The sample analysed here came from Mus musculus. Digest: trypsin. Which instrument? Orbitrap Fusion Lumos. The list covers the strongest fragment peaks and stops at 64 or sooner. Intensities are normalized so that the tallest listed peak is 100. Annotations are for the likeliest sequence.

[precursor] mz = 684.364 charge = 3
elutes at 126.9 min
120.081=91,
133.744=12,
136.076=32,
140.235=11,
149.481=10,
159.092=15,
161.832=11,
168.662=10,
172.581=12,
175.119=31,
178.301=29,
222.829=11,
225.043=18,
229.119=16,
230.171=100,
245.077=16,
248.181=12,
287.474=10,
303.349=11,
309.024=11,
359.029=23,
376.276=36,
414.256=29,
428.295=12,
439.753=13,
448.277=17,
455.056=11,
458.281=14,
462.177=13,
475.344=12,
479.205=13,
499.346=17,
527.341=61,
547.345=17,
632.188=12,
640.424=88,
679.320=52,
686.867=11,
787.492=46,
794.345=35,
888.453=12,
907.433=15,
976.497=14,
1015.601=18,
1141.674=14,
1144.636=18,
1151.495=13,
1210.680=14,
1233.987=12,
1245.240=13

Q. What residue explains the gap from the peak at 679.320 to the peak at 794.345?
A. The residue mass of aspartate (D) is 115.027, which matches the gap of 115.025.

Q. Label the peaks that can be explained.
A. 175.119 y(1), 479.205 y(4), 679.320 y(6), 794.345 y(7), 907.433 y(8), 1151.495 y(10), 414.256 b(2), 527.341 b(3), 640.424 b(4), 787.492 b(5), 1015.601 b(7), 1144.636 b(8), 462.177 y(4)-NH3, 499.346 a(3), 229.119 internal ID, 245.077 internal DE, 120.081 Imm-F, 230.171 whole tag

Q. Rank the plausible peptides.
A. (+229.16)-PSIIFIDEIDSLC(+57.02)GSR - 0.99

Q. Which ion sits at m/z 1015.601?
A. m/z 1015.601 is identified as b(7), representing the first 7 residues (PSIIFID), charge 1+.